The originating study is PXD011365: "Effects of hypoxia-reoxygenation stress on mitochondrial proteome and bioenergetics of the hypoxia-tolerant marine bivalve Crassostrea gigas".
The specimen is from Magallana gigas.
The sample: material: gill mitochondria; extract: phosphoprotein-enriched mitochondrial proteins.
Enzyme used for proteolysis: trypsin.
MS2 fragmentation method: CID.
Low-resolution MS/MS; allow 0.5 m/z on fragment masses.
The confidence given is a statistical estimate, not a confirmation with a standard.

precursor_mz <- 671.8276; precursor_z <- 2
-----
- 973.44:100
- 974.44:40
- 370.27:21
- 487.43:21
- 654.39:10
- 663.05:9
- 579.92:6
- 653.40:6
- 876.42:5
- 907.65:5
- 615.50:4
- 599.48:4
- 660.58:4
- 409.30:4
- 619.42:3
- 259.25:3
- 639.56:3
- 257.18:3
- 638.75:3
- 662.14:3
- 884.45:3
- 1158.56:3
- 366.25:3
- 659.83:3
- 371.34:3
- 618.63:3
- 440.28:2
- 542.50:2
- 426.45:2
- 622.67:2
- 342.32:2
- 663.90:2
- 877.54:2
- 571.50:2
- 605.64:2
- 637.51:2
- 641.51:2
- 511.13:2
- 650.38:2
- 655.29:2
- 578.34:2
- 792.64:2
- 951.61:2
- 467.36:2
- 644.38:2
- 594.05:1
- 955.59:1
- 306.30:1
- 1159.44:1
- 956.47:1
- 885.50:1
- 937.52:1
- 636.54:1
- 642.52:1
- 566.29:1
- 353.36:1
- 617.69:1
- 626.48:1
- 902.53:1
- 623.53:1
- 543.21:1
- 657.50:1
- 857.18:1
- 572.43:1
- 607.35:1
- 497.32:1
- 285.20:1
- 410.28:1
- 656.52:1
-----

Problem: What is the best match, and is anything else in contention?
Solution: IAGQPPEEDTSAK
Estimated confidence: 0.99

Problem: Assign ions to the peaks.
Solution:
m/z 342.32: a(4)
m/z 370.27: b(4)
m/z 371.34: b(4) 13C
m/z 487.43: y(9)^2
m/z 579.92: y(11)^2
m/z 615.50: y(12)^2
m/z 663.05: precursor-18^2
m/z 876.42: y(8)
m/z 877.54: y(8) 13C
m/z 973.44: y(9)
m/z 974.44: y(9) 13C
m/z 1158.56: y(11)
m/z 1159.44: y(11) 13C

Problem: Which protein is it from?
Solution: Transglutaminase-like domain-containing protein (A0A8W8K4D7), residues 17 to 29.

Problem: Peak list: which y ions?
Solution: y8, y9, y11 and y12.